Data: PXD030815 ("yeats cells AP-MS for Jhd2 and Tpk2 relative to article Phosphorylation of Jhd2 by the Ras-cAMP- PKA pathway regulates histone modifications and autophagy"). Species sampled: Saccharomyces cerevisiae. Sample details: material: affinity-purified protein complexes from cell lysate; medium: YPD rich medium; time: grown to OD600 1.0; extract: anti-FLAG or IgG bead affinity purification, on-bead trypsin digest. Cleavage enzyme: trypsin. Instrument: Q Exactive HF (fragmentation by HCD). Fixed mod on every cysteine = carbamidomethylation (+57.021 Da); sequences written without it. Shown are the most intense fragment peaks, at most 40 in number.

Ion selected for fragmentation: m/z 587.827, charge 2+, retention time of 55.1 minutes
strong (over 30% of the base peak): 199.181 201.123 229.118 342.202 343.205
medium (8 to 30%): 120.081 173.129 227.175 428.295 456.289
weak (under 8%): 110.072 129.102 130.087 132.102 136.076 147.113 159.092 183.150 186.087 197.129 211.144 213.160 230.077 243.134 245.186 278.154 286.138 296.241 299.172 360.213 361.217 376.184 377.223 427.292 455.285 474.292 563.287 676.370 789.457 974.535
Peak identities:
  147.113 y1 +K
  278.154 y2 +M
  377.223 y3 +V
  563.287 y5 +GE
  676.370 y6 +I
  789.457 y7 +L
  974.535 y9 +GQ
  201.123 b2 +SI
  129.102 y1-H2O
  130.087 y1-NH3
  173.129 a2
Putative IDs:
1. SIGQLIGEVMK (99%)
Modified residues: none
Formula: C51H91N13O16S
Calculated monoisotopic mass: 1173.6427 Da
Protein match: 26S proteasome subunit RPT4 (RPT4, P53549)
Species: Saccharomyces cerevisiae
Precursor neutral mass: 1173.639 Da
Cleavage: one end was not made by the enzyme
Order not shown by the fragments: S1-I2, G3-Q4, G7-E8